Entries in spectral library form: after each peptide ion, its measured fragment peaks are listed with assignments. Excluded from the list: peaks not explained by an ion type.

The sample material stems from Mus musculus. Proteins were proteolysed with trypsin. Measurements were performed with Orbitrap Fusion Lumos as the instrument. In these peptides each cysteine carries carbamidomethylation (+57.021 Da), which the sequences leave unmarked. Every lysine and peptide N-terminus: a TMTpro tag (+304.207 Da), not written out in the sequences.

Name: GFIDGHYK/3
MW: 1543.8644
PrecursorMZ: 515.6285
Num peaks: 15
110.071 39 H immonium
120.080 5 F immonium
136.075 6 Y immonium
167.092 7 internal GH-CO
195.087 7 internal GH
305.214 19 tag ion
362.235 31 b(1)
451.319 100 y(1)
481.309 9 a(2)
509.304 22 b(2)
614.382 29 y(2)
622.388 7 b(3)
737.414 18 b(4)
751.441 5 y(3)
794.435 24 b(5)
Assignment confidence: 99%

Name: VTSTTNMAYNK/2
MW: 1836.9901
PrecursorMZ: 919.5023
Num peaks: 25
305.214 89 tag ion
376.287 60 a(1)
404.282 100 b(1)
451.319 49 y(1)
505.329 35 b(2)
548.335 8 y(2)-NH3
565.362 44 y(2)
574.351 10 b(3)-H2O
592.361 26 b(3)
675.398 12 b(4)-H2O
693.409 18 b(4)
728.424 34 y(3)
776.446 12 b(5)-H2O
794.456 19 b(5)
799.462 29 y(4)
880.504 10 a(6)
890.489 11 b(6)-H2O
908.497 68 b(6)
930.501 11 y(5)
1011.543 10 a(7)
1039.538 37 b(7)
1044.544 8 y(6)
1110.575 38 b(8)
1245.640 9 a(9)
1273.638 10 b(9)
Assignment confidence: 99%